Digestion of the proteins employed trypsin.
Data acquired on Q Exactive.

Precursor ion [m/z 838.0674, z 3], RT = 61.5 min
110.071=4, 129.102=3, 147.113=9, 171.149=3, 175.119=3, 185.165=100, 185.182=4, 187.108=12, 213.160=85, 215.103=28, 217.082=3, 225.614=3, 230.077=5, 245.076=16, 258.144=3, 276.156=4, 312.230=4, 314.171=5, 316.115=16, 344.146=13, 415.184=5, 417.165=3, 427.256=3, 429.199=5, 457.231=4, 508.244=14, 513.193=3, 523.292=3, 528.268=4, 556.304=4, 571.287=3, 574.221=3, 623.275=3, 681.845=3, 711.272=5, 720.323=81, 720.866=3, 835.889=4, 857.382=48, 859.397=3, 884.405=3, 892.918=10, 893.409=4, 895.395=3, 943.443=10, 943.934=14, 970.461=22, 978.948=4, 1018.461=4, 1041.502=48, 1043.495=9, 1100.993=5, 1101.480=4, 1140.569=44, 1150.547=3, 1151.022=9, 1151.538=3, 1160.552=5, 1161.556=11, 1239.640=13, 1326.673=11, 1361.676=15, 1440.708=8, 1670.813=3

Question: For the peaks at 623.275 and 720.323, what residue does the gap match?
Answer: Gap of 97.048 observed, consistent with residue mass 97.053 for proline (P).

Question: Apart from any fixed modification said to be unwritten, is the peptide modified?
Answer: Negative.

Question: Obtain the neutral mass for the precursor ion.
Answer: 2511.180 Da, obtained as 3 × (m/z − 1.00728).

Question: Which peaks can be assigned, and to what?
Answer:
- 147.113: y1+
- 276.156: y2+
- 508.244: y4+
- 623.275: y5+
- 720.323: y6+
- 857.382: y7+
- 429.199: y7++
- 970.461: y8+
- 1041.502: y9+
- 1140.569: y10+
- 1239.640: y11+
- 1326.673: y12+
- 1440.708: y13+
- 720.866: y13++
- 835.889: y15++
- 892.918: y16++
- 943.443: y17++
- 978.948: y18++
- 1100.993: y20++
- 213.160: b2+
- 312.230: b3+
- 427.256: b4+
- 556.304: b5+
- 129.102: y1-H2O+
- 258.144: y2-H2O+
- 884.405: y16-NH3++
- 185.165: a2+
- 187.108: internal-SV
- 215.103: internal-VD
- 217.082: internal-DT
- 230.077: internal-ND
- 245.076: internal-DE
- 314.171: internal-VVD
- 316.115: internal-DEA
- 344.146: internal-VDE
- 415.184: internal-VDEA
- 417.165: internal-DEAT
- 574.221: internal-PDTME
- 110.071: imm(H)

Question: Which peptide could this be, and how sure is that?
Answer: LVVDEATNDDNSVVAIHPDTMEK - 99%

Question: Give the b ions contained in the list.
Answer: b2, b3, b4 and b5.